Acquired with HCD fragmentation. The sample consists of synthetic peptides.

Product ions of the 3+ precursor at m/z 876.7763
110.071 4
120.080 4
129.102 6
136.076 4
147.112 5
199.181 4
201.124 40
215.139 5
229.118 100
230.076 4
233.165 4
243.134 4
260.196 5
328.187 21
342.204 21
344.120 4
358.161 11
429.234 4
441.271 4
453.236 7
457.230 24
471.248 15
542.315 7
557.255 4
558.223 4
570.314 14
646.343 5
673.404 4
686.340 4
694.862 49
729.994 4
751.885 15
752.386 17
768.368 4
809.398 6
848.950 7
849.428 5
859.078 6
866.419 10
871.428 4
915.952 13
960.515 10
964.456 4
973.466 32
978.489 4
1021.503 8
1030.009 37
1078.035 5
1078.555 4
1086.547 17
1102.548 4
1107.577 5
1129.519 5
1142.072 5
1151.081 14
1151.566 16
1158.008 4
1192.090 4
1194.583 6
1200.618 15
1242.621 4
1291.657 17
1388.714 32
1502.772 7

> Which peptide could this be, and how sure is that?
VEVEIIDVNDNPPSFGTEQREIK
Posterior probability: 99%

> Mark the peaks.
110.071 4 ?
120.080 4 Imm-F
129.102 6 y1-H2O
136.076 4 ?
147.112 5 y1
199.181 4 ?
201.124 40 a2
215.139 5 internal EI-CO
229.118 100 b2
230.076 4 internal ND
233.165 4 ?
243.134 4 internal EI
260.196 5 y2
328.187 21 b3
342.204 21 internal VEI
344.120 4 internal NDN
358.161 11 internal EVE
429.234 4 a4
441.271 4 internal IIDV
453.236 7 ?
457.230 24 b4
471.248 15 internal EVEI
542.315 7 a5
557.255 4 ?
558.223 4 ?
570.314 14 b5
646.343 5 y11^2+
673.404 4 y5
686.340 4 y12-NH3^2+
694.862 49 y12^2+
729.994 4 ?
751.885 15 y13^2+
752.386 17 y13^2+ M+1
768.368 4 ?
809.398 6 y14^2+
848.950 7 ?
849.428 5 ?
859.078 6 ?
866.419 10 y15^2+
871.428 4 ?
915.952 13 y16^2+
960.515 10 y8
964.456 4 y17-H2O^2+
973.466 32 y17^2+
978.489 4 ?
1021.503 8 y18-NH3^2+
1030.009 37 y18^2+
1078.035 5 y19-NH3^2+
1078.555 4 ?
1086.547 17 y19^2+
1102.548 4 ?
1107.577 5 y9
1129.519 5 ?
1142.072 5 y20-H2O^2+
1151.081 14 y20^2+
1151.566 16 ?
1158.008 4 ?
1192.090 4 y21-NH3^2+
1194.583 6 ?
1200.618 15 y21^2+
1242.621 4 ?
1291.657 17 y11
1388.714 32 y12
1502.772 7 y13

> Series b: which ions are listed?
b2, b3, b4 and b5.